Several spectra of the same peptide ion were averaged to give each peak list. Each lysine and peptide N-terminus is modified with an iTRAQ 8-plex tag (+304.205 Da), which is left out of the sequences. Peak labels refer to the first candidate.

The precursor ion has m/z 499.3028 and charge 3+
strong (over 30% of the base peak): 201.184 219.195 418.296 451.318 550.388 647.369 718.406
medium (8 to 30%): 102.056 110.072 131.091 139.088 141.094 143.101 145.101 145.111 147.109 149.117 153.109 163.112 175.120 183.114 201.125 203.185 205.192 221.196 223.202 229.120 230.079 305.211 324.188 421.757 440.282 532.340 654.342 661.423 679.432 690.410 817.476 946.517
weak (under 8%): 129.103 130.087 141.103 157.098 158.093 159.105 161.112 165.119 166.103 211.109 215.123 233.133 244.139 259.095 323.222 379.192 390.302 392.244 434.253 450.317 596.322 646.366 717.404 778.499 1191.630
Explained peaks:
102.056,immonium E
305.211,intact tag
390.302,a1
418.296,b1
451.318,y1
532.340,b2
550.388,y2
647.369,b3
661.423,y3-H2O
679.432,y3
690.410,a4
718.406,b4
778.499,y4
817.476,b5
946.517,b6
Putative IDs:
* LNDAVEVK - 0.99
Molecular formula: C52[13C]14H114N16[15N]2O20
Calculated monoisotopic mass: 1494.8867 Da
Bond coverage: 7 of 7
Taxon: Escherichia coli
Stretches of unproven order: none

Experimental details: The sample originates from Escherichia coli. The fragments were produced by HCD.